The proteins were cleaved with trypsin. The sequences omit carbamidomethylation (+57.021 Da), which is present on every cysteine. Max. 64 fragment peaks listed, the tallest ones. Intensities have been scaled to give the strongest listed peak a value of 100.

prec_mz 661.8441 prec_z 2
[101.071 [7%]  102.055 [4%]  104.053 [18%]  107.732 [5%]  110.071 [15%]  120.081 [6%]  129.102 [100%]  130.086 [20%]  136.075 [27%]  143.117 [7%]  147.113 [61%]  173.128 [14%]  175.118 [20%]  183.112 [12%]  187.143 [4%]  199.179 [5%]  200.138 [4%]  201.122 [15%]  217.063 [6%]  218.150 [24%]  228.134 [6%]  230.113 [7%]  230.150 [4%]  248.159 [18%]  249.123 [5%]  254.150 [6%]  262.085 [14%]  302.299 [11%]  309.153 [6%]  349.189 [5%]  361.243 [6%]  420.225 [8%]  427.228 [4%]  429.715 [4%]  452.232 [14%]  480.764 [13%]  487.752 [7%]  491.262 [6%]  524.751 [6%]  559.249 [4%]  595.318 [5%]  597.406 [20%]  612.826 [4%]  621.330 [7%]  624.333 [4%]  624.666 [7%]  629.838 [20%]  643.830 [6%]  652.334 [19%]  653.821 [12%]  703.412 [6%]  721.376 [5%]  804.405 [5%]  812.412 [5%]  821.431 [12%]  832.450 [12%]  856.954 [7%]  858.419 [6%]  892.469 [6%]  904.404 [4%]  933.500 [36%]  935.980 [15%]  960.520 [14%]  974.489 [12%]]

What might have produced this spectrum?
M(ox)NKTELVAAMAK (confidence 99%)

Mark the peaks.
147.113 -> y1, 218.150 -> y2, 349.189 -> y3, 420.225 -> y4, 491.262 -> y5, 703.412 -> y7, 832.450 -> y8, 933.500 -> y9, 262.085 -> b2, 452.232 -> b8²⁺, 974.489 -> b9, 487.752 -> b9²⁺, 129.102 -> y1-H2O, 130.086 -> y1-NH3, 200.138 -> y2-H2O, 201.122 -> y2-NH3, 427.228 -> b4-CH4SO, 629.838 -> prec-CH4SO²⁺, 102.055 -> immonium E, 104.053 -> immonium M

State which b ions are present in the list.
b2, b8 and b9.

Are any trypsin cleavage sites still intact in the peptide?
Yes, 1; the enzyme did not cut after K3.

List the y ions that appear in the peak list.
y1, y2, y3, y4, y5, y7, y8 and y9.